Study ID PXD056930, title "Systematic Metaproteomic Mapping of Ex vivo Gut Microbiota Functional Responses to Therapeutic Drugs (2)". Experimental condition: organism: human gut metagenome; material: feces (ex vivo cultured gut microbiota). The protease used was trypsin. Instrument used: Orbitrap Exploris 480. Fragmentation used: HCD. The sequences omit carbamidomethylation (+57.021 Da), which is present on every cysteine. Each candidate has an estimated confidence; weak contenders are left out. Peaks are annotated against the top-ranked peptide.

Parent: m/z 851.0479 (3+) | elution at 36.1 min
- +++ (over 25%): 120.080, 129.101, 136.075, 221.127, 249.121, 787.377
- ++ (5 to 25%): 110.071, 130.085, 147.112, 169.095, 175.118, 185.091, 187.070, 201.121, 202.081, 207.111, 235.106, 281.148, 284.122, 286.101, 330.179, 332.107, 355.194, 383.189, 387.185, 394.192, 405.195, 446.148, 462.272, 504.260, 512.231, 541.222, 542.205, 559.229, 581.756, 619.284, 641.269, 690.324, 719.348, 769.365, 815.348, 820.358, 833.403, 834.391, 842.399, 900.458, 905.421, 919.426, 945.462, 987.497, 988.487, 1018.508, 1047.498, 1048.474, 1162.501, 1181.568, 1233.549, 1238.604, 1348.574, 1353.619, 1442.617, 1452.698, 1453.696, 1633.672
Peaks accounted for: y1 +K 147.112, y3 +EE 405.195, y4 +V 504.260, y5 +D 619.284, y6 +A 690.324, y7 +P 787.377, y7(2+) 394.192, y8 +I 900.458, y9 +S 987.497, b2 +FS 235.106, b7 820.358, b8 +V 919.426, b9 +Q 1047.498, b10 +D 1162.501, b10(2+) 581.756, b11 +A 1233.549, b12 +D 1348.574, y1-18 129.101, y1-17 130.085, y3-18 387.185, y7-18 769.365, b3-18 330.179, b15-18 1633.672, a2 207.111, int PA 169.095, int DA 187.070, int SI 201.121, int PAD 284.122, int DDT 332.107, int PADV 383.189, int PADVE 512.231, int PADVEE 641.269, immonium H 110.071, immonium F 120.080, immonium Y 136.075
Peptide candidates: {"FSIYGHDVQDADDTSIPADVEEK": 0.99}
Monoisotopic mass: 2550.1398 Da; Bond coverage: 15 of 22; Peptide ends: one end was not made by the enzyme; Residues the ladder does not order: F1-S2, I3-D7, D13-T14